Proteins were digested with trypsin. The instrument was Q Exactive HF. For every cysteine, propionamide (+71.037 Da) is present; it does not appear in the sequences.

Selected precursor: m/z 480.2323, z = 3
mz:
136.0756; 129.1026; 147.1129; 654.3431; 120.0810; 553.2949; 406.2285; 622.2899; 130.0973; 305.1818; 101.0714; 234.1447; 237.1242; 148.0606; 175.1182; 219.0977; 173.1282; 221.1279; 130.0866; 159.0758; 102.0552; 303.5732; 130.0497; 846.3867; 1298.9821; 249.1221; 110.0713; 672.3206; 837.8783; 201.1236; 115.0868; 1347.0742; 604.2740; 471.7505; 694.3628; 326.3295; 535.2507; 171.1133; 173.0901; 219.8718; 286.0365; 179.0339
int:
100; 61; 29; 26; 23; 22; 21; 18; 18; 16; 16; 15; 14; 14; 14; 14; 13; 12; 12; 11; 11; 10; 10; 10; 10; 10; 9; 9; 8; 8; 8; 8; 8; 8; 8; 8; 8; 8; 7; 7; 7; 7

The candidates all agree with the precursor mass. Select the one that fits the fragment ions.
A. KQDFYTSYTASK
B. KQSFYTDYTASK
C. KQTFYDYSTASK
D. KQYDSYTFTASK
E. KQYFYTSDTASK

D, namely KQYDSYTFTASK. b and y ions matched to peaks: 4 for A, 4 for B, 4 for C, 8 for D and 4 for E.

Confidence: very strong, 99%
Explained peaks: 101.0714 [Imm-Q], 120.0810 [b2-H2O^2+], 129.1026 [y1-H2O], 130.0866 [y1-NH3], 136.0756 [Imm-Y], 147.1129 [y1], 159.0758 [int(AS)], 173.0901 [int(TA)], 221.1279 [int(TF-CO)], 234.1447 [y2], 249.1221 [int(TF)], 305.1818 [y3], 406.2285 [y4], 535.2507 [b4], 553.2949 [y5], 604.2740 [b5-H2O], 622.2899 [b5], 654.3431 [y6]